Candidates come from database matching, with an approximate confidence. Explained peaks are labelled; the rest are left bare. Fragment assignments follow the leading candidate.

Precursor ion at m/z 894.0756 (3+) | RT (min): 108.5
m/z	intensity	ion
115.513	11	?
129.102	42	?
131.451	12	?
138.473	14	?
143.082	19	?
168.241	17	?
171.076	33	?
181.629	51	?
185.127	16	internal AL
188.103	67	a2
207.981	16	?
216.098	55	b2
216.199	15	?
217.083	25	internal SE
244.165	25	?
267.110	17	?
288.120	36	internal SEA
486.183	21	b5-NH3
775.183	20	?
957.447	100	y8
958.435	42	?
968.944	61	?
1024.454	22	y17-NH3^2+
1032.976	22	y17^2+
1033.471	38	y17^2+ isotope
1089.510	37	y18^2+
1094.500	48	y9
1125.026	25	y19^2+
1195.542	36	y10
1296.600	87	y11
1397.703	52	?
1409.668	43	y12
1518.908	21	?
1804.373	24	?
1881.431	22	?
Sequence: NTSEALESFEYITTHGNFSFTER
Reliability: 90%
Molecular formula: C118H170N30O42; Calculated monoisotopic mass: 2679.2089 Da; Mass error: -1.5 ppm; Explained intensity: 57%; Bond coverage: 9 of 22; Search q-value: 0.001; Measured neutral mass: 2679.205 Da; Residues the ladder does not order: N1-T2, S3-E4, E7-Y11, G16-R23

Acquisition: The sample comes from Arabidopsis thaliana. Conditions of this sample: genotype: DCS3 overexpression (HA tag); treatment: immunoprecipitation bait DCS3 (HA tag). Proteolysis was carried out with trypsin. Mass spectrometer Orbitrap Fusion, fragmentation HCD.